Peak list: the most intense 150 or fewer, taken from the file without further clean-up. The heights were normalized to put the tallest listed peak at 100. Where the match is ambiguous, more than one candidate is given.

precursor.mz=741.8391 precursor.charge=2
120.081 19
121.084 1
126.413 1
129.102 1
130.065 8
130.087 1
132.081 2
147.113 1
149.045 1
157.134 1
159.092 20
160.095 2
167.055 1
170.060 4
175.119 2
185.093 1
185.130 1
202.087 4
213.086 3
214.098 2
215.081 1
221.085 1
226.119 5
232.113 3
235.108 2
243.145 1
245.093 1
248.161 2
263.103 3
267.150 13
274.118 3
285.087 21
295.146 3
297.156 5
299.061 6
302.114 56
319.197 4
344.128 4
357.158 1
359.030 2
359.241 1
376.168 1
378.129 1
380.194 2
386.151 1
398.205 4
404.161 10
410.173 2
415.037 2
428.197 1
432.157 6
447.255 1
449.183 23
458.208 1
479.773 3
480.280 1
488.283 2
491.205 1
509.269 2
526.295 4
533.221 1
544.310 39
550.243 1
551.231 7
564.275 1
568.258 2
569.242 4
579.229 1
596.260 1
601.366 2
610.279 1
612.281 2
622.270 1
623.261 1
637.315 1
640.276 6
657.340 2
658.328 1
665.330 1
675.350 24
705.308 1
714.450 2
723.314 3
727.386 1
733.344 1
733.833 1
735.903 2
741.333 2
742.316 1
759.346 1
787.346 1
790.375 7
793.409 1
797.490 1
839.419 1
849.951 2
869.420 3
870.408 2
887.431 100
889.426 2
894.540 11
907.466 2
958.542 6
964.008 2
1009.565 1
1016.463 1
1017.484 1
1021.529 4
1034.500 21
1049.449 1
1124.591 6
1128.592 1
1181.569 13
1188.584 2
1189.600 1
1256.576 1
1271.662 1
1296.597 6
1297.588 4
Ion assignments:
  147.113 y1 +K
  248.161 y2 +T
  319.197 y3 +A
  447.255 y4 +Q
  544.310 y5 +P
  675.350 y6 +M
  790.375 y7 +D
  887.431 y8 +P
  1034.500 y9 +F
  1181.569 y10 +F
  1296.597 y11 +D
  302.114 b2 +WD
  449.183 b3 +F
  129.102 y1-H2O
  130.087 y1-NH3
  526.295 y5-H2O
  657.340 y6-H2O
  658.328 y6-NH3
  869.420 y8-H2O
  870.408 y8-NH3
  274.118 a2
  185.093 internal-PD-CO
  213.086 internal-PD
  226.119 internal-PQ
  235.108 internal-DF-CO
  263.103 internal-DF
  267.150 internal-FF-CO
  295.146 internal-FF
  297.156 internal-PQA
  344.128 internal-PDM
  357.158 internal-MPQ
  398.205 internal-PQAT
  410.173 internal-DFF
  428.197 internal-MPQA
  569.242 internal-PDMPQ
  640.276 internal-PDMPQA
  120.081 Imm-F
  159.092 Imm-W
  121.084 Imm-F M+1
  160.095 Imm-W M+1
Putative peptide: WDFFPDMPQATK (0.99)
PTMs: none; Molecular formula: C70H95N15O19S; Calculated monoisotopic mass: 1481.6649 Da; Precursor mass error: -0.9 ppm; Cleavages seen: 11 of 11; From protein: NADH dehydrogenase [ubiquinone] 1 alpha subcomplex subunit 11 (LOC113502313, A0A7E5WG09); Position in protein: 133-144; Taxon: Trichoplusia ni

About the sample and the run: The study's record names Spodoptera frugiperda and Trichoplusia ni. Experimental condition: strain: High Five; material: cells; extract: tryptic peptides, high pH reversed-phase prefractionated; method: MaxQuant Andromeda peak list, HCD FTMS. Protein digestion was performed with trypsin. Where isotope peaks gave a fragment's charge, it was converted to its singly charged m/z.